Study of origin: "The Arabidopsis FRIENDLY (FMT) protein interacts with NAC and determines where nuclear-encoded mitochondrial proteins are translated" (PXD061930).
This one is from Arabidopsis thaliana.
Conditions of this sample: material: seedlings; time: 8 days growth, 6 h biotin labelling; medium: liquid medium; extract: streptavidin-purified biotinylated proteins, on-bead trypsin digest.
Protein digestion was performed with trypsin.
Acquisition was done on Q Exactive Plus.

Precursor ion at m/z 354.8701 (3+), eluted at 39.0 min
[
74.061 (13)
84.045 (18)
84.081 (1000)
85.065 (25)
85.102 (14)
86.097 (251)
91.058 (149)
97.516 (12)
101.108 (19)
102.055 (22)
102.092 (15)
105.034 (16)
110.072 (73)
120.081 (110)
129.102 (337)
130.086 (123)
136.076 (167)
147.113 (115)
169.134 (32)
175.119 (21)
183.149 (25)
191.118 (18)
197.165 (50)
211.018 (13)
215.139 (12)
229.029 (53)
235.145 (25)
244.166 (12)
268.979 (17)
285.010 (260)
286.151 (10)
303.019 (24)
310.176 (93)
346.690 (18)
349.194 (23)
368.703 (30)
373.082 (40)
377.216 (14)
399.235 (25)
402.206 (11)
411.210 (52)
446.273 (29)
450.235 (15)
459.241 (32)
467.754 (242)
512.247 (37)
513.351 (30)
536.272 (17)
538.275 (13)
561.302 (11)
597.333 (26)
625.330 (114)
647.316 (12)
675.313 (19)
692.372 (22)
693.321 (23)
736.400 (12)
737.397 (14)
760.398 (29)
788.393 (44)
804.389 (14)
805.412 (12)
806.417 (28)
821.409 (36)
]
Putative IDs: {"KIERPEYK": 0.99}
Precursor error: +1.4 ppm
Share of listed intensity explained: 66%
Bonds covered: 6 of 7
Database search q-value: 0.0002
Residues the ladder does not order: P5-E6
Ions assigned: [(74.061, "y1(2+)"), (84.045, "imm. E-18"), (84.081, "imm. K-17"), (86.097, "imm. L/I"), (101.108, "a1"), (102.055, "imm. E"), (129.102, "y1-18"), (130.086, "y1-17"), (136.076, "imm. Y"), (147.113, "y1"), (310.176, "y2"), (346.690, "y5(2+)"), (349.194, "precursor-17(3+)"), (368.703, "b6-17(2+)"), (377.216, "b6(2+)"), (399.235, "internal IER"), (402.206, "y6-18(2+)"), (411.210, "y6(2+)"), (450.235, "b7-17(2+)"), (459.241, "y7-17(2+)"), (467.754, "y7(2+)"), (512.247, "internal ERPE"), (536.272, "y4"), (692.372, "y5"), (736.400, "b6-17"), (804.389, "y6-17"), (821.409, "y6")]